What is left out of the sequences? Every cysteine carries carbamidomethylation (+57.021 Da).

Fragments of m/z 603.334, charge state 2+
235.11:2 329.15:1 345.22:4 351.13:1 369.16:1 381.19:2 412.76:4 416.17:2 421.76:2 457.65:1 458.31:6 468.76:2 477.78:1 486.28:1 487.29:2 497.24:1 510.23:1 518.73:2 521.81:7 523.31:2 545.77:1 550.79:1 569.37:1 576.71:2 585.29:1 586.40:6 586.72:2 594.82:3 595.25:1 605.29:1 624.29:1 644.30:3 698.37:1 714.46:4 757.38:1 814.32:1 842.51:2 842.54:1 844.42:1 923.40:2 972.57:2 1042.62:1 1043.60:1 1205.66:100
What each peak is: 345.22 -> y3, 458.31 -> y4, 586.40 -> y5, 714.46 -> y6, 842.51 -> y7, 421.76 -> y7 2+, 486.28 -> y8 2+, 521.81 -> y9 2+, 235.11 -> b2, 569.37 -> y5-NH3, 844.42 -> b7-NH3, 594.82 -> parent-NH3 2+, 1205.66 -> parent
Proposed peptide: YAEQQKIAVR, 0.99
Molecular formula: C53H88N16O16 | Backbone bonds with an ion: 7 of 9 | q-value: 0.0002 | Organism: Caulobacter vibrioides | Measured neutral mass: 1204.653 Da

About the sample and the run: The sample originates from Caulobacter vibrioides NA1000. Experimental condition: strain: NA1000; medium: PYE. The enzyme used for digestion was trypsin. Acquired on timsTOF Pro.